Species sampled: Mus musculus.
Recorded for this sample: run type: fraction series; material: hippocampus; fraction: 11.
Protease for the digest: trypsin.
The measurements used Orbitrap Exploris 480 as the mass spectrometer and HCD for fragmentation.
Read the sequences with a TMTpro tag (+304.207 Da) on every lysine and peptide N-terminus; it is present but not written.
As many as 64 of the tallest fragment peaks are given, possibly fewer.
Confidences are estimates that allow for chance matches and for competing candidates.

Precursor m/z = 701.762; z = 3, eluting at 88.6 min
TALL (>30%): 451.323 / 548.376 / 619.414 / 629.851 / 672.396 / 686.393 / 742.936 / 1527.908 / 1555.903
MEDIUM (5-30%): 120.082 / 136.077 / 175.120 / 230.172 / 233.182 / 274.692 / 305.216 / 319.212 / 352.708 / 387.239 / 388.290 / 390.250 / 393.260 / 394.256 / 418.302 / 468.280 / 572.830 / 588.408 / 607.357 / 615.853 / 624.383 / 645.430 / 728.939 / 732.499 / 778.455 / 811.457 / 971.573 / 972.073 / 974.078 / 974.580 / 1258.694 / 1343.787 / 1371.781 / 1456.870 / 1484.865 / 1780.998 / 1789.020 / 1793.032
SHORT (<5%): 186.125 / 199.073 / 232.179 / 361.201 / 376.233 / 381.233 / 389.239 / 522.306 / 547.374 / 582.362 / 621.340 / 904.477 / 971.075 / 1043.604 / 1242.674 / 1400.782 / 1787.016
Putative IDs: {"YRPPPQTNLLAPK": "near certain, 99%"}
Modifications: only the fixed ones
Formula: C85[13C]14H161N21[15N]4O24
Theoretical neutral mass: 2102.2497 Da
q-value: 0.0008
Protein's organism: Mus musculus
Precursor neutral mass: 2102.264 Da
Order taken from the database: P3-Q6
Labelled peaks:
  136.077 Imm-Y
  274.692 y2++
  305.216 cleaved tag
  352.708 b3-NH3++
  451.323 y1
  468.280 b1
  522.306 b6++
  548.376 y2
  572.830 b7++
  607.357 b2-NH3
  619.414 y3
  621.340 b8-NH3++
  624.383 b2
  629.851 b8++
  686.393 b9++
  732.499 y4
  742.936 b10++
  778.455 b11++
  1043.604 b6
  1258.694 b8
  1343.787 a9
  1371.781 b9
  1456.870 a10
  1484.865 b10
  1527.908 a11
  1555.903 b11